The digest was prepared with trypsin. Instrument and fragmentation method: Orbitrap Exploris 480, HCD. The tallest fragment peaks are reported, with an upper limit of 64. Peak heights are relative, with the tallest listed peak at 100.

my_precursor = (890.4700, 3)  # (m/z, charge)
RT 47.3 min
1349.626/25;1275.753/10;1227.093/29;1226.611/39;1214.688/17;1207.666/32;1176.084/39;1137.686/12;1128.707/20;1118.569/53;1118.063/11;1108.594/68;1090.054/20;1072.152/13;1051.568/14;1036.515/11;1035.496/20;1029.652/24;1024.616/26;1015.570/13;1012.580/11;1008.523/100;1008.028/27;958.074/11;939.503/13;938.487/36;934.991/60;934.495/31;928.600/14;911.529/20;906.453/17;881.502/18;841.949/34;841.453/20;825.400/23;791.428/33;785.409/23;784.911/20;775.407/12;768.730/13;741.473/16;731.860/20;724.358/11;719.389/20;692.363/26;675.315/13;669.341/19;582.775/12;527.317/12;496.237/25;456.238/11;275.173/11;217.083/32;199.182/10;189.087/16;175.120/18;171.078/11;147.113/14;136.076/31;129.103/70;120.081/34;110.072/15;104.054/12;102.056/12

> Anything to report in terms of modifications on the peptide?
No reportable modification.

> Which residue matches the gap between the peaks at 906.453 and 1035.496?
Between the peaks lies a gap of 129.043, matching glutamate (E), for which the residue mass is 129.043.

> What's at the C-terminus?
The residue is lysine (K).

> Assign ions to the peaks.
147.11 = y1; 724.36 = y6; 825.40 = y7; 938.49 = y8; 1051.57 = y9; 1108.59 = y10; 1207.67 = y11; 496.24 = b5; 692.36 = b7; 791.43 = b8; 906.45 = b9; 1035.50 = b10; 582.78 = b11++; 1349.63 = b13; 675.32 = b13++; 731.86 = b14++; 129.10 = y1-H2O; 102.06 = imm E; 104.05 = imm M; 110.07 = imm H; 120.08 = imm F

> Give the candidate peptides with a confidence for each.
HIGGMPVVDEEGQLVGIITDSDIFK, 0.90

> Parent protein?
CBS domain protein/ACT domain protein (DVU_2774, Q727T0, Nitratidesulfovibrio vulgaris), residues 106 to 130.